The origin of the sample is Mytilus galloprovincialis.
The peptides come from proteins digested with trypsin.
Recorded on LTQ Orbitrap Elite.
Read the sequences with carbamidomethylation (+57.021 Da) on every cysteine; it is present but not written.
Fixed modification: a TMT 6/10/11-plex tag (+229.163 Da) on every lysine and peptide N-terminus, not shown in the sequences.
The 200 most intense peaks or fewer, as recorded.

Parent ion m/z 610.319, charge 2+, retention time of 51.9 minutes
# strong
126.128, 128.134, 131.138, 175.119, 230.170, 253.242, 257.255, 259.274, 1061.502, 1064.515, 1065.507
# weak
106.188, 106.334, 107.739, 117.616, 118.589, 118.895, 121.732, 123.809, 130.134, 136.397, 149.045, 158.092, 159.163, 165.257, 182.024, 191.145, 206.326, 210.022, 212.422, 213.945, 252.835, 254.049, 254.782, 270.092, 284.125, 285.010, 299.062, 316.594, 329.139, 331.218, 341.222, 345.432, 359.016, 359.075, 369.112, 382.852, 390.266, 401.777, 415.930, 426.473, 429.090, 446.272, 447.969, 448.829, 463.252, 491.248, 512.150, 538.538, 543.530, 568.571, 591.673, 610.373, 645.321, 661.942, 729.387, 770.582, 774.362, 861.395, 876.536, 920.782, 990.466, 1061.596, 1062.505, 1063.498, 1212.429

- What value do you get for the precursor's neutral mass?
  Result 1218.623 Da; calc: (m/z − 1.00728) × 2.

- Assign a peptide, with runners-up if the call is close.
  TCPGESLAR (confidence 99%)

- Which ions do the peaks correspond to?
  126.128 -> reporter ion, 128.134 -> reporter ion, 130.134 -> reporter ion, 131.138 -> reporter ion, 158.092 -> y1-NH3, 175.119 -> y1, 230.170 -> intact tag, 331.218 -> b1, 446.272 -> y4, 463.252 -> a2, 491.248 -> b2, 645.321 -> b4, 729.387 -> y7, 774.362 -> b5, 861.395 -> b6

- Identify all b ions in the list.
  b1, b2, b4, b5 and b6.

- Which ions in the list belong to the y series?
  y1, y4 and y7.

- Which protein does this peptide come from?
  Cytochrome P450, family 2, subfamily J (MGAL_10B006431, A0A8B6BHW6), residues 442 to 450.

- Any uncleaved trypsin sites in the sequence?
  No site was missed.